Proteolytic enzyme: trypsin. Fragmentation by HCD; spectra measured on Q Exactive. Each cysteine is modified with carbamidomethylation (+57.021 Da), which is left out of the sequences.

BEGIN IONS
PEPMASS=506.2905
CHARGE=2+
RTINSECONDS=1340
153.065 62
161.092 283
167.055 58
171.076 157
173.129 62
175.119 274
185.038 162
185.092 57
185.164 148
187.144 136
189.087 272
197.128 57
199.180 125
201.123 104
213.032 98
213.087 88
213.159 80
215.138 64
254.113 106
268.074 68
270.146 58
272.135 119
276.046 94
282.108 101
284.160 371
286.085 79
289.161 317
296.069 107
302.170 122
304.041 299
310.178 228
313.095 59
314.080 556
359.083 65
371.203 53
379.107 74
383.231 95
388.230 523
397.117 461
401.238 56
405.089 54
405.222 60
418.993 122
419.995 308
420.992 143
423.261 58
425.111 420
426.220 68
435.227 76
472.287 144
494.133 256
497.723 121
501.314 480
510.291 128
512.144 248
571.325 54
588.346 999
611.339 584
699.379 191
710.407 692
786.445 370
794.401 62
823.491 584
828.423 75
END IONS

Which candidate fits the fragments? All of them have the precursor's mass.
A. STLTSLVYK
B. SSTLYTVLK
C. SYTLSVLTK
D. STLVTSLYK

Answer: D
Matched fragment ions of the b and y series: 5 for A, 0 for B, 0 for C and 9 for D.

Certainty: near certain
Annotated peaks:
y6	710.41
y5	611.34
y7	823.49
b3-H2O	284.16
a2	161.09
b2	189.09
y2	310.18
b2-H2O	171.08
y4	510.29
b3	302.17
b4-H2O	383.23
y3	423.26
b4	401.24